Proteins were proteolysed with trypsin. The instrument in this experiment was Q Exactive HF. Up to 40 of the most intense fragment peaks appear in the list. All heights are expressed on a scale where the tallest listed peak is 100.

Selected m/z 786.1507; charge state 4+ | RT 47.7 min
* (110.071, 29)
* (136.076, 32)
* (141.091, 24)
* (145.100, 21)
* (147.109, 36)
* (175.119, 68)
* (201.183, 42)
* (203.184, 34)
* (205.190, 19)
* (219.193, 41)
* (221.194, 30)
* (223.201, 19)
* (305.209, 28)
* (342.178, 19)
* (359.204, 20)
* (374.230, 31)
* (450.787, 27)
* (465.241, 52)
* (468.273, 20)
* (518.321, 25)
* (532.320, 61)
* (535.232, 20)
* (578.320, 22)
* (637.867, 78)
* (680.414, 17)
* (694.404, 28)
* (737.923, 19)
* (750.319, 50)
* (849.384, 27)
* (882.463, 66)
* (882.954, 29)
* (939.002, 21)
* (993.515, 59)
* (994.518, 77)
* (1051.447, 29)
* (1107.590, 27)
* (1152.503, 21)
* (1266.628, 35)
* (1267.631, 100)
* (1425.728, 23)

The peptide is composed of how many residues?
Residue count: 21.

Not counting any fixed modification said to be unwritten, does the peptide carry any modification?
Yes, the peptide has an iTRAQ 8-plex tag on the N-terminus, an iTRAQ 8-plex tag on K2 and carbamidomethylation on C8.

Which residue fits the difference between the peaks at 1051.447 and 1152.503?
A residue mass of 101.048, that of threonine (T), matches the observed gap of 101.056.

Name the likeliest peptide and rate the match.
(+304.21)-YK(+304.21)YPNISC(+57.02)ELLTSDVSQMNDR
Probability correct: 0.99
Not ruled out: none close

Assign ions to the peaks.
136.076 (imm. Y), 175.119 (y1+), 305.209 (intact tag), 450.787 (b2++), 468.273 (b1+), 532.320 (b3++), 535.232 (y4+), 637.867 (b5++), 694.404 (b6++), 737.923 (b7++), 750.319 (y6+), 849.384 (y7+), 882.463 (b9++), 939.002 (b10++), 1051.447 (y9+), 1152.503 (y10+)